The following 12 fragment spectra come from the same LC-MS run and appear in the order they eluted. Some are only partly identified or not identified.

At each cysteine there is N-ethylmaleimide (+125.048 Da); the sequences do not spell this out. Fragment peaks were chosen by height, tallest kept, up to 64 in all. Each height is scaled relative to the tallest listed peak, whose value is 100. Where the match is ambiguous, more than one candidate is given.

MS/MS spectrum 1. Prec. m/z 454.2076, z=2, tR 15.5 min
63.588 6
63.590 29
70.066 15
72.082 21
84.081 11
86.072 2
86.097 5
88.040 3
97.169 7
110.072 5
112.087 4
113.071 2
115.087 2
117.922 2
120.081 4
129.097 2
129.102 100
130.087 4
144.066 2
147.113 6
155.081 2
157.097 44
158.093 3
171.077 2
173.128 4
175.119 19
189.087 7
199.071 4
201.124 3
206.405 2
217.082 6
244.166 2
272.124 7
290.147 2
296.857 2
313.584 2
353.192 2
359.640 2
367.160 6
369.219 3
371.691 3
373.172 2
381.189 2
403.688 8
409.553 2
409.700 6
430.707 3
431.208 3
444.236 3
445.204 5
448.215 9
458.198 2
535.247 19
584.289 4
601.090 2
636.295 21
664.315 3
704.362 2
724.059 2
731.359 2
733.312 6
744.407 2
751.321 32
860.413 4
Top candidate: GVDTSSADR (confident)
Modifications: none | Calculated monoisotopic mass: 906.4043 Da | Precursor error: -4.0 ppm | Share of listed intensity explained: 63% | Species: Drosophila melanogaster | Residues the ladder does not order: G1-V2, S6-A7
Matched peaks:
imm V	72.082
imm D	88.040
imm R-NH3	112.087
a2	129.102
b2	157.097
y1-NH3	158.093
TS-H2O internal	171.077
y1	175.119
TS internal	189.087
DT-H2O internal	199.071
DT internal	217.082
b3	272.124
y2	290.147
y7-H2O 2+	367.160
b4	373.172
prec-H2O 2+	445.204
y4	448.215
y5	535.247
y6	636.295
y7	751.321

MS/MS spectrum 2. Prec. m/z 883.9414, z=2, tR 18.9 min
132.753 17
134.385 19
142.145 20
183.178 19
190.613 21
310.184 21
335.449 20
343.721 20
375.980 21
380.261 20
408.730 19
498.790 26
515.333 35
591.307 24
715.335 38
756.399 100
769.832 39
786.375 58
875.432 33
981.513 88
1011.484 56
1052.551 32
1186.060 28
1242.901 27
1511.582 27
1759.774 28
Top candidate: KGGQDSAAAPQPQQQQK (possible)
Matched peaks:
b8	715.335
y6	756.399
b9	786.375
prec-NH3 2+	875.432
y8	981.513
b11	1011.484
y9	1052.551

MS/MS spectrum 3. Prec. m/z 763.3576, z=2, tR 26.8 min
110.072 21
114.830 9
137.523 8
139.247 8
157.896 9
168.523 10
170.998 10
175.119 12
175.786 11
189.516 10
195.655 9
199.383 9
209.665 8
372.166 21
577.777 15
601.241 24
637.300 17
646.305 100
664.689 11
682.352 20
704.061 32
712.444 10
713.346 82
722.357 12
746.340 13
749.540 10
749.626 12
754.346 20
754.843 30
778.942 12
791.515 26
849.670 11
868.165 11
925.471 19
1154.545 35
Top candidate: AYHNDKDAVYSSR (probable)
Modifications: none | Calculated monoisotopic mass: 1524.6957 Da | Precursor error: +3.2 ppm | Share of listed intensity explained: 49% | Residues the ladder does not order: A1-Y2, N4-D5, K6-D7, A8-S12
Matched peaks:
imm H	110.072
y1	175.119
b3	372.166
y10 2+	577.777
b5	601.241
y11-H2O 2+	637.300
y11 2+	646.305
y6	682.352
prec-H2O 2+	754.346
prec-NH3 2+	754.843
y8	925.471
y10	1154.545

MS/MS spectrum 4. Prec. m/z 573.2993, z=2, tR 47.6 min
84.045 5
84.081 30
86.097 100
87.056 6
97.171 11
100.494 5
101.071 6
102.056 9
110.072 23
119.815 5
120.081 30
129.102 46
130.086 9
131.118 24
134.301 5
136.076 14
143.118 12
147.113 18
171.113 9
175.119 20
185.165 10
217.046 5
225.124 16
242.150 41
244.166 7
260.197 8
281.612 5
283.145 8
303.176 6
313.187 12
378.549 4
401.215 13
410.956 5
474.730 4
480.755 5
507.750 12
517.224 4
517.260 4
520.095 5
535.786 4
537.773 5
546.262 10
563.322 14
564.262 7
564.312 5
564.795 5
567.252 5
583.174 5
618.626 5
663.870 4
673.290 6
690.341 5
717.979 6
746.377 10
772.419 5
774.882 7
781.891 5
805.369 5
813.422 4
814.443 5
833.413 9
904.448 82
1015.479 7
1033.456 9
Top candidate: LQASSLNEQR (confident)
Modifications: none | Calculated monoisotopic mass: 1144.5836 Da | Precursor error: +0.3 ppm | Share of listed intensity explained: 44% | Species: Drosophila melanogaster | Residues the ladder does not order: L1-Q2, S5-L6, N7-E8
Matched peaks:
imm E-H2O	84.045
imm L/I	86.097
imm N	87.056
imm Q	101.071
imm E	102.056
y1	175.119
b2-NH3	225.124
b2	242.150
y2	303.176
b3	313.187
y9-H2O 2+	507.750
y4	546.262
y6	746.377
y7	833.413
y8	904.448
y9-NH3	1015.479

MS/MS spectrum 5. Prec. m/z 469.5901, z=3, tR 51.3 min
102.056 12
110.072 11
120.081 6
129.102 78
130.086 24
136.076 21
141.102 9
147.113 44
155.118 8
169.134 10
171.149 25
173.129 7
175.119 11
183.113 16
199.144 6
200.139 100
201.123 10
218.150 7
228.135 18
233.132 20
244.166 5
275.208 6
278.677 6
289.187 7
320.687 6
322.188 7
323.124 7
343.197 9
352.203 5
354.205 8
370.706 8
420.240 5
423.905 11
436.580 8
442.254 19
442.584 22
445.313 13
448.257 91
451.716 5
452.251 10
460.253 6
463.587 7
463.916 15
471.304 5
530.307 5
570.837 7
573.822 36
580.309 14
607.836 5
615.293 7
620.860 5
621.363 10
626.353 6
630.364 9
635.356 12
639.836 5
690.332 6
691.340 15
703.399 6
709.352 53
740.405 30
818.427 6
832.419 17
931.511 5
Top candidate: M[Oxidation]LSKLDEEGIKK (confident)
Modifications: oxidation on M1 | Calculated monoisotopic mass: 1405.7487 Da | Precursor error: -0.1 ppm | Share of listed intensity explained: 41% | Species: Drosophila melanogaster | Residues the ladder does not order: G9-I10
Matched peaks:
imm E	102.056
y1-H2O	129.102
y1-NH3	130.086
y1	147.113
a2	233.132
y2	275.208
y5-H2O 2+	278.677
y6-H2O 2+	343.197
y6 2+	352.203
y4	445.313
prec-CH4SO 3+	448.257
prec-H2O 3+	463.587
prec-NH3 3+	463.916
y9 2+	530.307
y10 2+	573.822
y11-H2O 2+	621.363
y11 2+	630.364
y6	703.399
y7	818.427
y8	931.511

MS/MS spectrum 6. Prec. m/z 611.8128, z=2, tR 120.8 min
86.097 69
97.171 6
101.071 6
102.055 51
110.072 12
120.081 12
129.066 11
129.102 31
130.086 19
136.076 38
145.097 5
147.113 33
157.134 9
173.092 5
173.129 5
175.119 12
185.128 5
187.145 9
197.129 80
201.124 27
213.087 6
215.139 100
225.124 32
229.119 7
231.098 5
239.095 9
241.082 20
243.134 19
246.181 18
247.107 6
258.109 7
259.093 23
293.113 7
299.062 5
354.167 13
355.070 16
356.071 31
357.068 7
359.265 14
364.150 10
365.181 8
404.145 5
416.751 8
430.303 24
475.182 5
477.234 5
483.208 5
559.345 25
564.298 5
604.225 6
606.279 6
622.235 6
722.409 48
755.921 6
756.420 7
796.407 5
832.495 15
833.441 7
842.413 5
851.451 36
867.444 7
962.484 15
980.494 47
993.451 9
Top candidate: EIEEYEALVK (confident)
Modifications: none | Calculated monoisotopic mass: 1221.6129 Da | Precursor error: -1.5 ppm | Share of listed intensity explained: 65% | Species: Drosophila melanogaster | Residues the ladder does not order: E1-I2
Matched peaks:
imm L/I	86.097
a1	102.055
y1-H2O	129.102
y1-NH3	130.086
imm Y	136.076
y1	147.113
AL-CO internal	157.134
AL internal	185.128
a2	215.139
b2-H2O	225.124
EE-CO internal	231.098
EE-H2O internal	241.082
b2	243.134
y2	246.181
EE internal	259.093
EY internal	293.113
b3-H2O	354.167
y3	359.265
YEA internal	364.150
y4	430.303
YEAL internal	477.234
b4-H2O	483.208
y5	559.345
y6	722.409
y7-H2O	833.441
y7	851.451
y8-H2O	962.484
y8	980.494

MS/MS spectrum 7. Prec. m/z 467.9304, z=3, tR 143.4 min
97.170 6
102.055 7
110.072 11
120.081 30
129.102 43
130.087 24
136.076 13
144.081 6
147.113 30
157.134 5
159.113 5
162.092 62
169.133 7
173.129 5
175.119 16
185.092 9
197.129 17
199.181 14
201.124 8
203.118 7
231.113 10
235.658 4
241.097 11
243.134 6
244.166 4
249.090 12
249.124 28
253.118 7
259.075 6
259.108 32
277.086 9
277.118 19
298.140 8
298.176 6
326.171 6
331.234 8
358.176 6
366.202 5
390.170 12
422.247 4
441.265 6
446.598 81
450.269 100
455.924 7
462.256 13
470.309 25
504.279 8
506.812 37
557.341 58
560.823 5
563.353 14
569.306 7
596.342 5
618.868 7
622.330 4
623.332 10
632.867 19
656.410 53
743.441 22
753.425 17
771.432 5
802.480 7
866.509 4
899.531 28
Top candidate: M[Oxidation]ELLPSIRDLAK (confident)
Modifications: oxidation on M1 | Calculated monoisotopic mass: 1400.7697 Da | Precursor error: -0.3 ppm | Share of listed intensity explained: 44% | Residues the ladder does not order: M1-E2, S6-D9, L10-A11
Matched peaks:
imm E	102.055
y1-H2O	129.102
y1-NH3	130.087
y1	147.113
y2-NH3	201.124
a2	249.090
b2-H2O	259.075
b2	277.086
LPS internal	298.176
b3-CH4SO	326.171
y3	331.234
b3	390.170
y8-H2O 2+	441.265
prec-CH4SO 3+	446.598
y8 2+	450.269
prec-NH3 3+	462.256
y9 2+	506.812
y10 2+	563.353
PSIRD internal	569.306
y11-H2O 2+	618.868
y7	802.480
y8	899.531

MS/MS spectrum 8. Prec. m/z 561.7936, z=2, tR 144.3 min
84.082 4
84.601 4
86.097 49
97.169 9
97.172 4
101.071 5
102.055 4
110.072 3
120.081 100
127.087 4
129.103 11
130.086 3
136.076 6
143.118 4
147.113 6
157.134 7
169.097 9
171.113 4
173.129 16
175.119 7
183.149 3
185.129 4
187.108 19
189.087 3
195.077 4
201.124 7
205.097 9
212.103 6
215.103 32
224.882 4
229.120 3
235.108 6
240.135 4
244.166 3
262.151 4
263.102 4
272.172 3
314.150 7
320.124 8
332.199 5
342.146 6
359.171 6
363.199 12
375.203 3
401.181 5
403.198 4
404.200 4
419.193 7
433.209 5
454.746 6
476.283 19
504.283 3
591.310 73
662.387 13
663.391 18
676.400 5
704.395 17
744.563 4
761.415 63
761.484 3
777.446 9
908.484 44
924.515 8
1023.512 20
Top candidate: VDFGIDLTSR (confident)
Modifications: none | Calculated monoisotopic mass: 1121.5717 Da | Precursor error: +0.9 ppm | Share of listed intensity explained: 70% | Residues the ladder does not order: none
Matched peaks:
imm L/I	86.097
imm F	120.081
GI-CO internal	143.118
GI internal	171.113
y1	175.119
a2	187.108
TS internal	189.087
ID-CO internal	201.124
FG internal	205.097
b2	215.103
ID internal	229.120
DF-CO internal	235.108
y2	262.151
DF internal	263.102
DFG internal	320.124
y3	363.199
b4-H2O	401.181
b4	419.193
DFGI internal	433.209
y8 2+	454.746
y4	476.283
y5	591.310
y6	704.395
y7	761.415
y8	908.484
y9	1023.512

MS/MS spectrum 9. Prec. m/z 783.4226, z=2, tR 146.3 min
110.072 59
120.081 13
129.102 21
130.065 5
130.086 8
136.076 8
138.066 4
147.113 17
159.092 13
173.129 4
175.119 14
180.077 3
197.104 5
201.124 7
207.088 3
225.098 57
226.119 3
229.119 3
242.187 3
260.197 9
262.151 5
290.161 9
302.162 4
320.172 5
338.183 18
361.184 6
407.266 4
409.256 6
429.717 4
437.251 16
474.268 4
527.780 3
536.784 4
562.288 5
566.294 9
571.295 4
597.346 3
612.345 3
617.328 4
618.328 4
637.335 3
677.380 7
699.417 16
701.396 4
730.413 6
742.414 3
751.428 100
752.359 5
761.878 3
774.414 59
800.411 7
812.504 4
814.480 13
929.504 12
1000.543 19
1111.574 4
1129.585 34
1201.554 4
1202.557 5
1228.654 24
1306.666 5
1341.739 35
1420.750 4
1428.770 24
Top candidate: HSLVEADINILGER (probable)
Modifications: none | Calculated monoisotopic mass: 1564.8209 Da | Precursor error: +6.2 ppm | Share of listed intensity explained: 58% | Species: Drosophila melanogaster | Residues the ladder does not order: N9-I10, G12-E13
Matched peaks:
imm H	110.072
SL-CO internal	173.129
y1	175.119
a2	197.104
SL internal	201.124
b2-H2O	207.088
b2	225.098
VE internal	229.119
b3-H2O	320.172
b3	338.183
y3	361.184
a4	409.256
b4	437.251
y4	474.268
b5	566.294
b6	637.335
y6	701.396
b7	752.359
prec-H2O 2+	774.414
y7	814.480
y8	929.504
y9	1000.543
y10-H2O	1111.574
y10	1129.585
y11	1228.654
y12	1341.739
y13	1428.770

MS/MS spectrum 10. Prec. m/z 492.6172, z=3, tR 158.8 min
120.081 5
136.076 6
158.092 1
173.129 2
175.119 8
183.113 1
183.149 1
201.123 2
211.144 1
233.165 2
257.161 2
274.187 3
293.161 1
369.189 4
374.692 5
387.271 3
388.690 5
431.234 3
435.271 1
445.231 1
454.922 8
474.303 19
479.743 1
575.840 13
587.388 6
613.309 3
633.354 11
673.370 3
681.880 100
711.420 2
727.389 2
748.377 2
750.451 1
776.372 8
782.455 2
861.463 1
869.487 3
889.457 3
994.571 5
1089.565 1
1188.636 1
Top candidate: IPDRPFYISLVR (confident)
Modifications: none | Calculated monoisotopic mass: 1474.8296 Da | Precursor error: +0.1 ppm | Share of listed intensity explained: 88% | Species: Drosophila melanogaster | Residues the ladder does not order: P5-F6
Matched peaks:
imm F	120.081
imm Y	136.076
y1-NH3	158.092
IS-CO internal	173.129
y1	175.119
IS-H2O internal	183.113
a2	183.149
IS internal	201.123
b2	211.144
y2-NH3	257.161
y2	274.187
PDR internal	369.189
y3	387.271
b7 2+	445.231
y11 3+	454.922
y4	474.303
y9 2+	575.840
y5	587.388
PDRPF internal	613.309
y10 2+	633.354
y11-NH3 2+	673.370
y11 2+	681.880
y6	750.451
PDRPFY internal	776.372
a7	861.463
b7	889.457
y8	994.571
b9	1089.565

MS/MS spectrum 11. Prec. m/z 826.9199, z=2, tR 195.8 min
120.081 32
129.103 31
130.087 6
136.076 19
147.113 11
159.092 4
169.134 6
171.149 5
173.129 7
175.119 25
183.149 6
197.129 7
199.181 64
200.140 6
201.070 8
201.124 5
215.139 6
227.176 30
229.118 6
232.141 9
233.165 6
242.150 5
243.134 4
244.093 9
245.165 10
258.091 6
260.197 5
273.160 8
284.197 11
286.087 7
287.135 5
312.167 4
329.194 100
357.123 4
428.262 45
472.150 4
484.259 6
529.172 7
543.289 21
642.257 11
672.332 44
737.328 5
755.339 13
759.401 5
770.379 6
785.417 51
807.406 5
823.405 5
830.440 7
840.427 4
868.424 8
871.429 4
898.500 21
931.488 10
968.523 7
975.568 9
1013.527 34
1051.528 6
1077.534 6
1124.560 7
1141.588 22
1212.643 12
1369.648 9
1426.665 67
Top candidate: LLGCQDLLEDVPGR (confident)
Modifications: only the fixed ones | Calculated monoisotopic mass: 1651.8240 Da | Precursor error: +0.8 ppm | Share of listed intensity explained: 71% | Species: Drosophila melanogaster | Residues the ladder does not order: none
Matched peaks:
VP-CO internal	169.134
y1	175.119
VP internal	197.129
a2	199.181
DL-CO internal	201.124
LE-CO internal	215.139
b2	227.176
DL internal	229.118
y2	232.141
LE internal	243.134
QD internal	244.093
GC-CO internal	258.091
b3	284.197
GC internal	286.087
y3-NH3	312.167
y3	329.194
CQ internal	357.123
y4	428.262
CQD internal	472.150
GCQD internal	529.172
y5	543.289
y6	672.332
b6-H2O	737.328
b6	755.339
y13 2+	770.379
y7	785.417
a7	840.427
b7	868.424
y8	898.500
y9	1013.527
y10-NH3	1124.560
y10	1141.588
y11	1369.648
y12	1426.665

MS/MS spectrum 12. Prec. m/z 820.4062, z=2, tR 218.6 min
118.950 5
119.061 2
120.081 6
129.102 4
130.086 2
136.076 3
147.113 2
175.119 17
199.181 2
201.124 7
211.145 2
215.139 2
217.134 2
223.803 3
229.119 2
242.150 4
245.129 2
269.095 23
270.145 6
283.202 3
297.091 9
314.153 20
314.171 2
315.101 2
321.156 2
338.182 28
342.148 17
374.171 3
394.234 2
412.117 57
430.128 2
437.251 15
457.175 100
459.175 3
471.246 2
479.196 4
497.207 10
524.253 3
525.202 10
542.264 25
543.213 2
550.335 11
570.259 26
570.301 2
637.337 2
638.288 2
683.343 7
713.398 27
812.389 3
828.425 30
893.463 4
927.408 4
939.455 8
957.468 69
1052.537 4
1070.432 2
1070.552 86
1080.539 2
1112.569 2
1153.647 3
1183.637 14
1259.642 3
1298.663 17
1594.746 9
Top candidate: CLDILEDYLVYR (confident)
Modifications: only the fixed ones | Calculated monoisotopic mass: 1638.7963 Da | Precursor error: +0.9 ppm | Share of listed intensity explained: 72% | Species: Drosophila melanogaster | Residues the ladder does not order: C1-L2
Matched peaks:
imm Y	136.076
y1	175.119
LD-CO internal	201.124
LD internal	229.119
a2	314.153
y2-NH3	321.156
y2	338.182
b2	342.148
y3	437.251
b3	457.175
DILE internal	471.246
a4	542.264
y4	550.335
b4	570.259
b5	683.343
y5	713.398
b6	812.389
y6	828.425
b7	927.408
y7-H2O	939.455
y7	957.468
y8-H2O	1052.537
y8	1070.552
y9	1183.637
y10	1298.663

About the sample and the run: The sample under study is from Drosophila melanogaster. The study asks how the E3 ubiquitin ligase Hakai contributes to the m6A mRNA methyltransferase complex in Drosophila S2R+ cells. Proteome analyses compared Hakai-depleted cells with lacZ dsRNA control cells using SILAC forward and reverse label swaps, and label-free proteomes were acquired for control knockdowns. The sample: strain: S2R+; material: cells; genotype: control knockdown (lacZ dsRNA). Protein cleavage by trypsin. MS instrument: Q Exactive Plus | fragmentation: HCD.